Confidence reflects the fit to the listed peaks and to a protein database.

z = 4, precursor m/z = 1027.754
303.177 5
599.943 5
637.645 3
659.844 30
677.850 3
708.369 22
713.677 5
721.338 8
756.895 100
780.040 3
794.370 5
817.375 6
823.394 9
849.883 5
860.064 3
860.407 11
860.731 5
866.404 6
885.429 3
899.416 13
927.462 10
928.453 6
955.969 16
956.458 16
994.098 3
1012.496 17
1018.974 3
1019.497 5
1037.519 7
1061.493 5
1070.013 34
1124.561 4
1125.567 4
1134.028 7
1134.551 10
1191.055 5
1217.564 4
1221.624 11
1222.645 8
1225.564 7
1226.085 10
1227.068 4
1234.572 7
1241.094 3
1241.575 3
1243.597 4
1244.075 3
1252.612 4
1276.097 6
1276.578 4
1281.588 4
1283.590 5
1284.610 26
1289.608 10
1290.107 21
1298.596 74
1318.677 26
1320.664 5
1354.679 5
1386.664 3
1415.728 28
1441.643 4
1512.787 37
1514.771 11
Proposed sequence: DRGGNQYLRHEDEQVLLDQNSQPPPPSPFSVQAFNK [highly likely]
Chemical formula: C179H271N53O59; Calculated monoisotopic mass: 4106.9835 Da; Explained intensity: 72%; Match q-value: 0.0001; Source protein: E3 ubiquitin-protein ligase MYCBP2 (Mycbp2, Q7TPH6); Organism: Mus musculus
Peak labels:
- 599.943: b15 3+
- 637.645: b16 3+
- 659.844: y12 2+
- 708.369: y13 2+
- 713.677: b18 3+
- 721.338: b12 2+
- 756.895: y14 2+
- 794.370: b20 3+
- 823.394: b21 3+
- 849.883: b14 2+
- 899.416: b15 2+
- 955.969: b16 2+
- 1012.496: b17 2+
- 1061.493: b18-NH3 2+
- 1070.013: b18 2+
- 1124.561: y10
- 1125.567: y10 isotope
- 1134.028: b19 2+
- 1191.055: b20 2+
- 1221.624: y11
- 1225.564: b21-H2O 2+
- 1226.085: b21-NH3 2+
- 1234.572: b21 2+
- 1289.608: b22-H2O 2+
- 1290.107: b22-NH3 2+
- 1298.596: b22 2+
- 1318.677: y12
- 1386.664: b24-H2O 2+
- 1415.728: y13
- 1441.643: b12
- 1512.787: y14

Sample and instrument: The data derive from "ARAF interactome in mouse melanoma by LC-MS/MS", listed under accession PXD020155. Organism: Mus musculus. Sample conditions: strain: NRAS-mutated mouse melanoma cells; material: cultured melanoma cells; medium: HAM F-12 with 10% fetal bovine serum; extract: anti-ARAF immunoprecipitation, on-bead tryptic digest. Protease for the digest: trypsin. Fragmentation by HCD; spectra measured on Q Exactive HF-X.